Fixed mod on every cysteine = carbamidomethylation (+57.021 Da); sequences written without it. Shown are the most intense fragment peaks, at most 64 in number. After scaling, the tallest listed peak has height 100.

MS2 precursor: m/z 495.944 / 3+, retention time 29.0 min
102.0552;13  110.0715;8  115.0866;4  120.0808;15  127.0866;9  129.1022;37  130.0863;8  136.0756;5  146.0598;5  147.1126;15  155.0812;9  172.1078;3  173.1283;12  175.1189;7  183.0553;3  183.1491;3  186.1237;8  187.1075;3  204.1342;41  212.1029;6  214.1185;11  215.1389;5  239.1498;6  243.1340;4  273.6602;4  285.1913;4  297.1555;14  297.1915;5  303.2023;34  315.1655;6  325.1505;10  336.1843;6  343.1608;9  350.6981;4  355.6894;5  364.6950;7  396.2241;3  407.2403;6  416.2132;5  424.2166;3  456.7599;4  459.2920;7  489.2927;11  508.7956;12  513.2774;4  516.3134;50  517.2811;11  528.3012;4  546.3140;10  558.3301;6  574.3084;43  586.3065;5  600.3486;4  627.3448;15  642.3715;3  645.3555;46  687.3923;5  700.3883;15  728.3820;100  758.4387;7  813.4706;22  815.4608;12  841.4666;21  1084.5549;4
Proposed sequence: VRAW[+3.9949]GPGLEGGVVGK (0.85)
PTMs: oxidation to kynurenine on W4
Formula: C66H108N20O19
Monoisotopic mass: 1484.8100 Da
Bonds covered: 10 of 14
Protein: Filamin-A (FLNA, P21333)
Protein positions: 579-593
Species: Homo sapiens
Order not shown by the fragments: V1-G5
Peak assignments:
* 102.0552 = immonium E
* 120.0808 = b2-NH3++
* 127.0866 = int(GP-CO)
* 129.1022 = y1-H2O+
* 130.0863 = y1-NH3+
* 147.1126 = y1+
* 155.0812 = int(GP)
* 186.1237 = y2-H2O+
* 187.1075 = y2-NH3+
* 204.1342 = y2+
* 212.1029 = int(GPG)
* 214.1185 = int(GGV)
* 215.1389 = int(LE-CO)
* 239.1498 = b2-NH3+
* 243.1340 = int(LE)
* 285.1913 = y3-H2O+
* 303.2023 = y3+
* 336.1843 = b6++
* 343.1608 = int(EGGV)
* 355.6894 = b7-H2O++
* 364.6950 = b7++
* 456.7599 = y10++
* 459.2920 = y5+
* 516.3134 = y6+
* 546.3140 = a5+
* 574.3084 = b5+
* 627.3448 = y7-H2O+
* 645.3555 = y7+
* 700.3883 = a7+
* 728.3820 = b7+
* 758.4387 = y8+
* 813.4706 = a8+
* 815.4608 = y9+
* 841.4666 = b8+
* 1084.5549 = b11+

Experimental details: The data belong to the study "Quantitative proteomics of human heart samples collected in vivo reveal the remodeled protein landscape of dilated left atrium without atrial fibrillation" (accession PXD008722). In terms of species, the sample is from Homo sapiens. Experimental condition: material: right atrium biopsy; clinical group: mitral valve regurgitation; fraction: 1. Digestion was done with trypsin. The instrument in this experiment was Q Exactive; ions were fragmented by HCD.